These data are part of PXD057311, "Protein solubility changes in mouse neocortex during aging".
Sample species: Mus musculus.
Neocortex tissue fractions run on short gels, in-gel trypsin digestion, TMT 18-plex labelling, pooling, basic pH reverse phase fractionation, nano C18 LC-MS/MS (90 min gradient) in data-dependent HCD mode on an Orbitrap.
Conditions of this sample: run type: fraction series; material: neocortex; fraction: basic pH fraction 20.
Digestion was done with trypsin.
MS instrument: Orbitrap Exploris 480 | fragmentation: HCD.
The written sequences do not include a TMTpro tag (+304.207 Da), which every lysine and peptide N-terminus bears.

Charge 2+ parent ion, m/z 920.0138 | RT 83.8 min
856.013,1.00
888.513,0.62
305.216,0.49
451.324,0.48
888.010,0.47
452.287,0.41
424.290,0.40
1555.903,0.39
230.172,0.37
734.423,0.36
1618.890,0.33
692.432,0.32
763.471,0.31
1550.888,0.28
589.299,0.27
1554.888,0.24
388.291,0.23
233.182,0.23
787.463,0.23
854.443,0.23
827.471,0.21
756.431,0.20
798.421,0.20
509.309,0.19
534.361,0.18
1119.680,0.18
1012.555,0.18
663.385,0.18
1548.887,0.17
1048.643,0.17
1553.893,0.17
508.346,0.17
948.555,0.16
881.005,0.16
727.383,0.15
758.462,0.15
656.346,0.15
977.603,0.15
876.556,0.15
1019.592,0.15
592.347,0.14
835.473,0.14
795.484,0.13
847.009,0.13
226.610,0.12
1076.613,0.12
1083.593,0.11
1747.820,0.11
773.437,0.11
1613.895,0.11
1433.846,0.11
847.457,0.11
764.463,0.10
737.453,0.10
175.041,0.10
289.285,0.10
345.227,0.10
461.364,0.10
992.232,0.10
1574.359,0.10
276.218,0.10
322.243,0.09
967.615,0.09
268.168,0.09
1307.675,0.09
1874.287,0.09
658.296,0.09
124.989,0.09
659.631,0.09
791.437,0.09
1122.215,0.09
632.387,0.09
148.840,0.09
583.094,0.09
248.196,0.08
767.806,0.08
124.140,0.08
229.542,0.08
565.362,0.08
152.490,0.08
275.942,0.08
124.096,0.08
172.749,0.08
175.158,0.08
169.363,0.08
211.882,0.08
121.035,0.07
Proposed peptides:
1. FGM[+15.9949]AATLAGTM[+15.9949]K (prob. 99%)
Modifications: oxidation on M3 and oxidation on M11
Formula: C68[13C]14H137N15[15N]4O23S2
Share of listed intensity explained: 45%
Protein match: Very long-chain specific acyl-CoA dehydrogenase, mitochondrial (Acadvl, P50544)
Protein positions: 343-354
Species: Mus musculus
Observed mass: 1838.013 Da
Residues the ladder does not order: T6-L7, G9-M11
Identified fragments:
intact tag: 305.216
a1: 424.290
y1: 451.324
b1: 452.287
b2: 509.309
y2-CH4SO: 534.361
y9++: 592.347
b3: 656.346
b4-CH4SO: 663.385
y4-CH4SO: 692.432
b4: 727.383
b5-CH4SO: 734.423
y4: 756.431
y5-CH4SO: 763.471
b5: 798.421
y5: 827.471
b6-CH4SO: 835.473
y6-CH4SO: 876.556
p-CH4SO++: 888.010
p-CH4SO++ M+1: 888.513
b7-CH4SO: 948.555
y7-CH4SO: 977.603
b7: 1012.555
b8-CH4SO: 1019.592
y8-CH4SO: 1048.643
b9-CH4SO: 1076.613
b8: 1083.593
y9-CH4SO: 1119.680